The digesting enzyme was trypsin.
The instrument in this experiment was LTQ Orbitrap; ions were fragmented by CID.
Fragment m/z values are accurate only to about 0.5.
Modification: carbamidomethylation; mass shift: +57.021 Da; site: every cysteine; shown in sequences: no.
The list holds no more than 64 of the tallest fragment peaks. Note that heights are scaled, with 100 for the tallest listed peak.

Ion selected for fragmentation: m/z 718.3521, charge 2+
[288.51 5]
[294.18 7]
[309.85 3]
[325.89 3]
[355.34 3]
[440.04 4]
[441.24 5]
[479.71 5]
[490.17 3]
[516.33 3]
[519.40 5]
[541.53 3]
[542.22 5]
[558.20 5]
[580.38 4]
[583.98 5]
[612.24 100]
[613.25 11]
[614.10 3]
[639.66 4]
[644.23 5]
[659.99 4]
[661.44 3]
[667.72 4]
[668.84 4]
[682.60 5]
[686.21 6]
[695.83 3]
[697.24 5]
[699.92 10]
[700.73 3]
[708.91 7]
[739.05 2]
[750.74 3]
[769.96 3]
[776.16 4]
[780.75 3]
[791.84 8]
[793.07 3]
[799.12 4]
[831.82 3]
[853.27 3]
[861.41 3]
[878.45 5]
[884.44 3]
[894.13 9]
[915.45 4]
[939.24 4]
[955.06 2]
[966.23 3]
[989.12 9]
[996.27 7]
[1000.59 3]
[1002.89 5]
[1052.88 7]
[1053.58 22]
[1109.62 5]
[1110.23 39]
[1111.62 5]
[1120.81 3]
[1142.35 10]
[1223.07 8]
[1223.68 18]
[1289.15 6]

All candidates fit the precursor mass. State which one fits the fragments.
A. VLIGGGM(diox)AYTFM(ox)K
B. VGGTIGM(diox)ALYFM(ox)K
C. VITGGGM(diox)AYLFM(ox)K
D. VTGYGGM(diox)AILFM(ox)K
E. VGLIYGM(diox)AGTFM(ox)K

(A)

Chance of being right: 0.90
Peak identities:
- y2+, 294.18
- y3+, 441.24
- y4+, 542.22
- y6+, 776.16
- y7+, 939.24
- y8+, 996.27
- y9+, 1053.58
- y10+, 1110.23
- y11+, 1223.68
- y11++, 612.24
- b5+, 440.04
- b9+, 894.13
- b11+, 1142.35